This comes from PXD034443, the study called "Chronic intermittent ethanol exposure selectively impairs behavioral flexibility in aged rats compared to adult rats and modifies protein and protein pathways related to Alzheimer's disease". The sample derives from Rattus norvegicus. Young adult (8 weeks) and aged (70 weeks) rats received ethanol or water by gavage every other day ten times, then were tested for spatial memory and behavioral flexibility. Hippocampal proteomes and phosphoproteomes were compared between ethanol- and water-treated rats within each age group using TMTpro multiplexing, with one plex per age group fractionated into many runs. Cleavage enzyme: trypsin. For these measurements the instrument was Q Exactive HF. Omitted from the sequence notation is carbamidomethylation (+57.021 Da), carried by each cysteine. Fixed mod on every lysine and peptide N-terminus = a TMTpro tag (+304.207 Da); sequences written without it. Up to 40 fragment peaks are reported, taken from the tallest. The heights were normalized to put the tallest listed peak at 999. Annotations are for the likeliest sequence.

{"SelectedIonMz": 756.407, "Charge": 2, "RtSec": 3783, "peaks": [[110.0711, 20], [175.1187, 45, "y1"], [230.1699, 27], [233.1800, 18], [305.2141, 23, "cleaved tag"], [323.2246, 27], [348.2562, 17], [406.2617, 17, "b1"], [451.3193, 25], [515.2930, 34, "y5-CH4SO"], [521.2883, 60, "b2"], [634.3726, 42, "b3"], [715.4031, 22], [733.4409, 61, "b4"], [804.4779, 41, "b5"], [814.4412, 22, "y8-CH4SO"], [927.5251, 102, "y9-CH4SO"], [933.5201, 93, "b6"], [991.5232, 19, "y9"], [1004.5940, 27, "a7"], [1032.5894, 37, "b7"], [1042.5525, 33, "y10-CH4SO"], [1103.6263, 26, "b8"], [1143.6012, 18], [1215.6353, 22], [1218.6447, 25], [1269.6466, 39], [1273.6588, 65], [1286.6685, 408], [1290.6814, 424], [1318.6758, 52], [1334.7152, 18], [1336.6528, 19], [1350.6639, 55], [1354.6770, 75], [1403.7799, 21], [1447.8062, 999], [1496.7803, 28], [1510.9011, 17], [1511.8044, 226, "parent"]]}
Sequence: TDLVAEVASM(ox)R
Estimated confidence: 0.90
Theoretical neutral mass: 1510.7986 Da
Explained intensity: 27%
Backbone bonds with an ion: 9 of 10
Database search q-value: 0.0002